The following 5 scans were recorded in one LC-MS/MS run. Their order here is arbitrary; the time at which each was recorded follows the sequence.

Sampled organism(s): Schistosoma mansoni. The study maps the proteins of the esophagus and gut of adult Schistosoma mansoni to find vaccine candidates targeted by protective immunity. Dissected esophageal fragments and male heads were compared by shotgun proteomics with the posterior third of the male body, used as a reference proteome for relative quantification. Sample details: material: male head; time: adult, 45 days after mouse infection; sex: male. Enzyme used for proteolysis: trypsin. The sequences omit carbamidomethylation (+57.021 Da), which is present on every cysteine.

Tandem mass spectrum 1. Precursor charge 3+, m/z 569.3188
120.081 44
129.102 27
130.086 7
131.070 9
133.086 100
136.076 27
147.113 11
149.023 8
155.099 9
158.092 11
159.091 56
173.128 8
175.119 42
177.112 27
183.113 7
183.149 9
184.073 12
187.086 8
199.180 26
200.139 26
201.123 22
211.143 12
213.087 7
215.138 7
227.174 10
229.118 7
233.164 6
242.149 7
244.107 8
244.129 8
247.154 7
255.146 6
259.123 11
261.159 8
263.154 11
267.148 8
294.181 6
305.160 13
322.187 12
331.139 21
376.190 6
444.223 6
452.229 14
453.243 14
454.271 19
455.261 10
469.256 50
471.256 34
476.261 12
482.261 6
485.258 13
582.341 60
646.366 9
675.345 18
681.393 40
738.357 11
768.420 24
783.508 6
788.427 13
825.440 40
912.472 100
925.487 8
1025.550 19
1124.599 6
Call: NIKDPLISGWLFFR
Reliability: very strong, 99%
Competing matches: n/a
Interpreted peaks: y7+ (912.472), y4+ (582.341), W immonium (159.091), y3+ (469.256), F immonium (120.081), y1+ (175.119), b6+ (681.393), y6+ (825.440), b4+ (471.256), a2+ (200.139), int(LI-CO) (199.180), y5+ (768.420), int(IS) (201.123), int(SGW) (331.139), y8+ (1025.550), b4-H2O+ (453.243), y3-NH3+ (452.229), y2-NH3+ (305.160), int(PL) (211.143), y2+ (322.187), y1-NH3+ (158.092), int(LI) (227.174), int(PL-CO) (183.149), int(KD) (244.129), int(GW) (244.107), int(IS-CO) (173.128), int(LF) (261.159), int(DP) (213.087), int(IS-H2O) (183.113), b10+ (1124.599), int(LF-CO) (233.164), int(ISGW) (444.223)
tR = 174.9 min

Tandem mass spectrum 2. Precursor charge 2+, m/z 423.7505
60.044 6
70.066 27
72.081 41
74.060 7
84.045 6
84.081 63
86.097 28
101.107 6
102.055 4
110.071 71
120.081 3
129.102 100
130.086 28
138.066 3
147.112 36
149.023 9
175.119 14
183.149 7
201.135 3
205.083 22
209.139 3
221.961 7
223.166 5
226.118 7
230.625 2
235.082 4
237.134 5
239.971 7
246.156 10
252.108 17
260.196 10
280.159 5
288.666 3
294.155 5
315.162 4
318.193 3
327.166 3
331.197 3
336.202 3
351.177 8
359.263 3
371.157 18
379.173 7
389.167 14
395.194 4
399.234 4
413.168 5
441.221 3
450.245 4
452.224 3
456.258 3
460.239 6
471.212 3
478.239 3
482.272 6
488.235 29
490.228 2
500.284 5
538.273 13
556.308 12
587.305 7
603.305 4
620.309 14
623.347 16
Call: HNHVVLK
Reliability: very strong, 99%
Competing matches: n/a
Interpreted peaks: y1-H2O+ (129.102), H immonium (110.071), K-NH3 immonium (84.081), V immonium (72.081), y1+ (147.112), b4+ (488.235), L/I immonium (86.097), y1-NH3+ (130.086), b3-H2O+ (371.157), b2+ (252.108), b3+ (389.167), y2+ (260.196), int(NHV) (351.177), b5+ (587.305), a4+ (460.239), K immonium (101.107), int(HV) (237.134), b5++ (294.155), b2-NH3+ (235.082), int(NHVV) (450.245), int(HV-CO) (209.139), b4-NH3+ (471.212), int(HVV) (336.202), y3+ (359.263)
Probable co-eluting peptide: RIETM(ox)SPEHR (3+), giving y1+ (175.119), b3+ (399.234), y3+ (441.221), b4+ (500.284), y4+ (538.273)
tR = 12.9 min

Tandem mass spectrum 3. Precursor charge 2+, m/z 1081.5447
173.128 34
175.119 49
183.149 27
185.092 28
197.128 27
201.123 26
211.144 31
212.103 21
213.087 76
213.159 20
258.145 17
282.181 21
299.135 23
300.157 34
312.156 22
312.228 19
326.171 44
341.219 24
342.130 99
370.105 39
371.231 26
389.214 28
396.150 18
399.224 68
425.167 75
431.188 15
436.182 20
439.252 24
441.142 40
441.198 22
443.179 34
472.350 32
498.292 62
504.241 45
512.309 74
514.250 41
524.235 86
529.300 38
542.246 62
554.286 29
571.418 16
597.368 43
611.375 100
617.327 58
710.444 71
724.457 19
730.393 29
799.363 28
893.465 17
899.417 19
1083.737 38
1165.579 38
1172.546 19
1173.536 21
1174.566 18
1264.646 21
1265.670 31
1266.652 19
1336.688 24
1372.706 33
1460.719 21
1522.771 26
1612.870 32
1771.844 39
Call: VPDETVWAVGSQYILDNQK
Reliability: very strong, 99%
Competing matches: n/a
Interpreted peaks: b5-H2O+ (524.235), b5+ (542.246), y5+ (617.327), y4+ (504.241), a5+ (514.250), y10+ (1165.579), y3+ (389.214), b2+ (197.128), b4+ (441.198), b3+ (312.156), y11+ (1264.646), y2-NH3+ (258.145), y7+ (893.465)
tR = 158.4 min

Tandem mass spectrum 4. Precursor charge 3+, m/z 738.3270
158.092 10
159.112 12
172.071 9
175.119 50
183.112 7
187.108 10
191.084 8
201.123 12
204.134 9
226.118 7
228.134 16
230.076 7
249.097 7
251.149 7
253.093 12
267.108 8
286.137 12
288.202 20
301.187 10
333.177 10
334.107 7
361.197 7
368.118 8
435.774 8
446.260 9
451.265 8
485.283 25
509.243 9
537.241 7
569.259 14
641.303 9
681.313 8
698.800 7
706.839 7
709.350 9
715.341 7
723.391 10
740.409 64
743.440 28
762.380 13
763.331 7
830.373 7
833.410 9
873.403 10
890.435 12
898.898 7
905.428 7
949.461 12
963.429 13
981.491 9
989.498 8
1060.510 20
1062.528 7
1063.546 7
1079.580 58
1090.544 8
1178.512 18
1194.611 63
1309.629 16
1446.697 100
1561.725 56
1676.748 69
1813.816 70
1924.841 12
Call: GGGVEHDDHDDITREELYR
Reliability: strong, 90%
Competing matches: n/a
Interpreted peaks: y11+ (1446.697), y14+ (1813.816), y13+ (1676.748), y9+ (1194.611), y8+ (1079.580), y12+ (1561.725), y1+ (175.119), y10+ (1309.629), int(HD) (253.093), int(GVE) (286.137), y15-H2O+ (1924.841), y1-NH3+ (158.092), y5+ (709.350), b3+ (172.071), a6+ (509.243), int(HDD) (368.118), int(EH) (267.108), y16+++ (681.313), y3+ (451.265), y11-NH3++ (715.341), int(EH-H2O) (249.097), y13-NH3++ (830.373), b6+ (537.241), y14-NH3++ (898.898)
tR = 49.2 min

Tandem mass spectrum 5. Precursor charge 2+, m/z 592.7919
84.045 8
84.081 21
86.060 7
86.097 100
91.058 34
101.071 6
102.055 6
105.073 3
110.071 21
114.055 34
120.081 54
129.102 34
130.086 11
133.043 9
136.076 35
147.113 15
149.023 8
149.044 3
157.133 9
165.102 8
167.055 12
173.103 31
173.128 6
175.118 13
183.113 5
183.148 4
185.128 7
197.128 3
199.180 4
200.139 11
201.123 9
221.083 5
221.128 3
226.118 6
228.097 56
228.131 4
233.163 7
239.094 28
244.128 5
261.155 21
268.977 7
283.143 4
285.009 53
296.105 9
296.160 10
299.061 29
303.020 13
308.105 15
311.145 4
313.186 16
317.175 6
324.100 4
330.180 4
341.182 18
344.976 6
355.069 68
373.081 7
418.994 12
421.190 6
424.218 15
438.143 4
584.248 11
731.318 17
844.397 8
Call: (ac)-ANLLFCYNK
Reliability: very strong, 99%
Competing matches: n/a
Interpreted peaks: L/I immonium (86.097), b2+ (228.097), F immonium (120.081), Y immonium (136.076), y1-H2O+ (129.102), b1+ (114.055), y2+ (261.155), K-NH3 immonium (84.081), b3+ (341.182), y5+ (731.318), a3+ (313.186), y1+ (147.113), int(FC) (308.105), y3+ (424.218), y1-NH3+ (130.086), y4+ (584.248), int(CY-CO) (296.105), C(cam) immonium (133.043), y6+ (844.397), a1+ (86.060), int(LFC) (421.190), y2-NH3+ (244.128), int(CY) (324.100), int(CYN) (438.143)
tR = 146.5 min